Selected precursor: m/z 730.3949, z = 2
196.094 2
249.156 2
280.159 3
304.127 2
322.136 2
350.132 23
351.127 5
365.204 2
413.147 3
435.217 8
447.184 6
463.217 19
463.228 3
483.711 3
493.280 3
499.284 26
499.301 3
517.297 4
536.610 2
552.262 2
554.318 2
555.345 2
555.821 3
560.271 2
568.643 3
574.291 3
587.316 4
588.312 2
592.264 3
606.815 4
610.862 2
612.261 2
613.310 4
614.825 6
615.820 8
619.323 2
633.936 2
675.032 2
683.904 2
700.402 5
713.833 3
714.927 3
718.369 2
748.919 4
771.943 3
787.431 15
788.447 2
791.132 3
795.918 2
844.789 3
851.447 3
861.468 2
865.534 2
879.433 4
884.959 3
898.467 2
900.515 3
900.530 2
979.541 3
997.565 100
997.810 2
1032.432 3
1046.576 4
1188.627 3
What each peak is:
322.14: a3
350.13: b3
463.22: b4
499.28: y9(2+)
555.82: y10(2+)
560.27: b5
587.32: y5
700.40: y6
787.43: y7
900.52: y8
979.54: y9-18
997.57: y9
1188.63: b11
Candidate: ADYIPISLSDIPR (99%)
Elemental formula: C66H106N16O21; Monoisotopic mass: 1458.7718 Da; Intensity explained: 57%; Protein: Butyrate:acetyl-CoA coenzyme A-transferase (NEF87_002049, A0ABY6HTJ0); Protein's organism: Candidatus Lokiarchaeum; Observed mass: 1458.775 Da

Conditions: The sample is from Candidatus Lokiarchaeum ossiferum. Conditions of this sample: material: formaldehyde-crosslinked cell lysate; treatment: anti-Lokiactin antibody pull-down; extract: immunoprecipitation, on-bead digest. Protease used: trypsin. Instrument of acquisition: timsTOF HT.